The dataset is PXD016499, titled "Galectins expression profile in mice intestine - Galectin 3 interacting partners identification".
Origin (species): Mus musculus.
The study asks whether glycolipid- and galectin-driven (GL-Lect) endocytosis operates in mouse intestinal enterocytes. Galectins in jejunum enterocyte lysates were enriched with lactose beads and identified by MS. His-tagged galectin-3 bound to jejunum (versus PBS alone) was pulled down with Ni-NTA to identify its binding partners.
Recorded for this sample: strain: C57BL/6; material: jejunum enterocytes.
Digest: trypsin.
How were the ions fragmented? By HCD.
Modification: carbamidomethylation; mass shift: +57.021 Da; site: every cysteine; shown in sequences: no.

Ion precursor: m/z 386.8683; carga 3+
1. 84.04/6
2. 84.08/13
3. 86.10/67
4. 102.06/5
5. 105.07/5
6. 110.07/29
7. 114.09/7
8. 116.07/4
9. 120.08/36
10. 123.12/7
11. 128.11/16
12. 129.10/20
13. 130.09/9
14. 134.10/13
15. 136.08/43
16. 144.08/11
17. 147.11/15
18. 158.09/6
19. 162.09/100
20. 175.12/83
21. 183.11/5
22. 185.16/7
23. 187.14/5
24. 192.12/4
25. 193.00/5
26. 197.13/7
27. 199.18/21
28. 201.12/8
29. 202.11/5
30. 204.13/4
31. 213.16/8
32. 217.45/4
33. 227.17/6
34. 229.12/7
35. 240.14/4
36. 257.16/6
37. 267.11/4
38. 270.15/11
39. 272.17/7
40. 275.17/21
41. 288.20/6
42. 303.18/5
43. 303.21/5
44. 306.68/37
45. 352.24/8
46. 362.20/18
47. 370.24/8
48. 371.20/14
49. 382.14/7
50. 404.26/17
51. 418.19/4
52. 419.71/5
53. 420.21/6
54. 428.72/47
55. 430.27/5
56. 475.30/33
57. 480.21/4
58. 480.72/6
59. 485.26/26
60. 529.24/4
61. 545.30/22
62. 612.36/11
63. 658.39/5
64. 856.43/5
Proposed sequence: [Acetyl]-FIDEHATKR, probability 0.90
Modified residues: acetylation on the N-terminus
Elemental formula: C51H79N15O16
Calculated mass: 1157.5829 Da
Error: +0.1 ppm
Share of listed intensity explained: 65%
Backbone bonds with an ion: 7 of 8
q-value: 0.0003
Protein: Protein disulfide-isomerase A4 (Pdia4, P08003)
Protein positions: 623-631
Taxon: Mus musculus
Order taken from the database: T7-K8
Interpreted peaks: y_1 +R 175.12; y_3 +TK 404.26; y_4 +A 475.30; y_5 +H 612.36; y_5(2+) 306.68; y_6(2+) +E 371.20; y_7 +D 856.43; y_7(2+) 428.72; y_8(2+) +I 485.26; b_3 +[Acetyl]-FID 418.19; y_1-NH3 158.09; y_6-H2O(2+) 362.20; y_7-H2O(2+) 419.71; y_7-NH3(2+) 420.21; a_1 162.09; a_2 275.17; internal ID-CO 201.12; internal ID 229.12; internal EH 267.11; internal DEH 382.14; Imm-E-H2O 84.04; Imm-K-NH3 84.08; Imm-L/I 86.10; Imm-E 102.06; Imm-H 110.07; Imm-F 120.08